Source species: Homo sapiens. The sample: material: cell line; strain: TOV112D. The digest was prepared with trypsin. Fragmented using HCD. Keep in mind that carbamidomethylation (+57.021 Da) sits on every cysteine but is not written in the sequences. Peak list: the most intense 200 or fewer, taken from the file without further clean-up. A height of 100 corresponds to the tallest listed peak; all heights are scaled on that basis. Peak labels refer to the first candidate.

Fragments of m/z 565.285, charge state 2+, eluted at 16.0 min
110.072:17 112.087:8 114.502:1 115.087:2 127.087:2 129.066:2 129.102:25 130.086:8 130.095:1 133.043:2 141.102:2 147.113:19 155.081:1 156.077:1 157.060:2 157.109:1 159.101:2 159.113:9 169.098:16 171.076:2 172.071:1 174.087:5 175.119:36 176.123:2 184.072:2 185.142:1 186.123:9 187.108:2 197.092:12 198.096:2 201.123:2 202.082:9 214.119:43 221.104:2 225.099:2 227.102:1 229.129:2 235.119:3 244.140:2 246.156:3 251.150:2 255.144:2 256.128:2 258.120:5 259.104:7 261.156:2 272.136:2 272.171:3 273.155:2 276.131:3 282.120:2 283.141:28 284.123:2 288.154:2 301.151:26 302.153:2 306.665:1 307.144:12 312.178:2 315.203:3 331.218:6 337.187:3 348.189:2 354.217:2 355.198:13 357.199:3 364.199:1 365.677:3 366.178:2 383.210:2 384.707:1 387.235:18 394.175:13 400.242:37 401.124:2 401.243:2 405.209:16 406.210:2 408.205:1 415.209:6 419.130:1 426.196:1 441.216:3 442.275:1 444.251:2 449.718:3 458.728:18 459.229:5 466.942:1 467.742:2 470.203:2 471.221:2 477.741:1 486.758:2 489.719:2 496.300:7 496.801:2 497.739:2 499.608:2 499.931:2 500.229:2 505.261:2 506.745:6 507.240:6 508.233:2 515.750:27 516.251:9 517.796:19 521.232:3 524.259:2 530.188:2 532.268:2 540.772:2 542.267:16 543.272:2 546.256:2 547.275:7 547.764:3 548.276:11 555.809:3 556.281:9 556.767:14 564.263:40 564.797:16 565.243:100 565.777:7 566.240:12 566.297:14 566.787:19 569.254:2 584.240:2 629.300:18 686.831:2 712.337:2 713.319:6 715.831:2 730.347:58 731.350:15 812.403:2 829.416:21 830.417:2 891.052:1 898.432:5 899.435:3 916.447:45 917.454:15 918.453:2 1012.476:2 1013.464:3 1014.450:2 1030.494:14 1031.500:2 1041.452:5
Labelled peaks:
147.113	y1
261.156	y2
348.189	y3
405.209	y4
542.267	y5
629.300	y6
730.347	y7
365.677	y7 2+
829.416	y8
415.209	y8 2+
916.447	y9
458.728	y9 2+
1030.494	y10
515.750	y10 2+
214.119	b2
301.151	b3
129.102	y1-H2O
130.086	y1-NH3
524.259	y5-H2O
712.337	y7-H2O
713.319	y7-NH3
898.432	y9-H2O
449.718	y9-H2O 2+
1012.476	y10-H2O
1013.464	y10-NH3
506.745	y10-H2O 2+
507.240	y10-NH3 2+
197.092	b2-NH3
283.141	b3-H2O
284.123	b3-NH3
186.123	a2
273.155	a3
556.281	precursor-H2O 2+
556.767	precursor-NH3 2+
159.113	SV-CO internal
169.098	SV-H2O internal
174.087	NS-CO internal
184.072	NS-H2O internal
187.108	SV internal
201.123	VT internal
202.082	NS internal
225.099	SH internal
259.104	GSN internal
282.120	SHG internal
288.154	SVT internal
110.072	immonium H
198.096	b2-NH3 M+1
302.153	b3 M+1
366.178	y7 2+ M+1
406.210	y4 M+1
459.229	y9 2+ M+1
516.251	y10 2+ M+1
543.272	y5 M+1
731.350	y7 M+1
830.417	y8 M+1
899.435	y9-H2O M+1
917.454	y9 M+1
918.453	y9 M+2
1031.500	y10 M+1
Interpretation: VNSVTSHGSNK
Estimated probability: 99%
Mods: none
Elemental formula: C45H76N16O18
Monoisotopic mass: 1128.5523 Da
Matched intensity: 53%
Bonds covered: 10 of 10
Source protein: A disintegrin and metalloproteinase with thrombospondin motifs 5 (ADAMTS5, Q9UNA0)
Species: Homo sapiens